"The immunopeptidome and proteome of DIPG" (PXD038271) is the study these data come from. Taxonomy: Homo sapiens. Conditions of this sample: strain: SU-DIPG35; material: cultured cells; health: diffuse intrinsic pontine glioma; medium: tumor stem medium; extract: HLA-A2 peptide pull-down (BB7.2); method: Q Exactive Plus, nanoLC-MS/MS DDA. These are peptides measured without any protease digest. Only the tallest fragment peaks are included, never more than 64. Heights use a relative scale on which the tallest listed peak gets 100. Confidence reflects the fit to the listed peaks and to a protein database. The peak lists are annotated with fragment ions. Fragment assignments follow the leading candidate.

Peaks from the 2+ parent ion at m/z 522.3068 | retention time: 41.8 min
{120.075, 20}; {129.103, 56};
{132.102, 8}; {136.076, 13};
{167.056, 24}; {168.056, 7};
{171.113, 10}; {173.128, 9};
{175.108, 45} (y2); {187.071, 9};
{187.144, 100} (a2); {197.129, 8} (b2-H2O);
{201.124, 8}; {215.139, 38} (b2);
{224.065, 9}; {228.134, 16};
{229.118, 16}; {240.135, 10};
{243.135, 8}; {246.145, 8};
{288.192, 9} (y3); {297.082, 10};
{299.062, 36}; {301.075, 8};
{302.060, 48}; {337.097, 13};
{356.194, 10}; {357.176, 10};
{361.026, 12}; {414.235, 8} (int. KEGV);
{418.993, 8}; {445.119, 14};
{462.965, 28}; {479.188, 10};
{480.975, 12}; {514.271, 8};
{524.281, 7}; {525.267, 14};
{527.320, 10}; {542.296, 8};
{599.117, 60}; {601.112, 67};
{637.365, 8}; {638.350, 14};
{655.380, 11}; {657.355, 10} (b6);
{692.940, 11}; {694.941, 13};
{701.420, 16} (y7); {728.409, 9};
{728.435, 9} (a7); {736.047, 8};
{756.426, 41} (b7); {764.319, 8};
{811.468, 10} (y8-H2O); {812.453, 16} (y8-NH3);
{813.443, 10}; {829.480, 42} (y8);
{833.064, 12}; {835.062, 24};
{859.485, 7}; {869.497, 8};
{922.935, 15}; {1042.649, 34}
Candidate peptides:
#1 TLQKEGVIGV (very strong)
Monoisotopic mass: 1042.6023 Da
Error: -3.1 ppm
Intensity explained: 30%
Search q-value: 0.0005
Source protein: SUN domain-containing protein 2 (SUN2, Q9UH99)
Taxon: Homo sapiens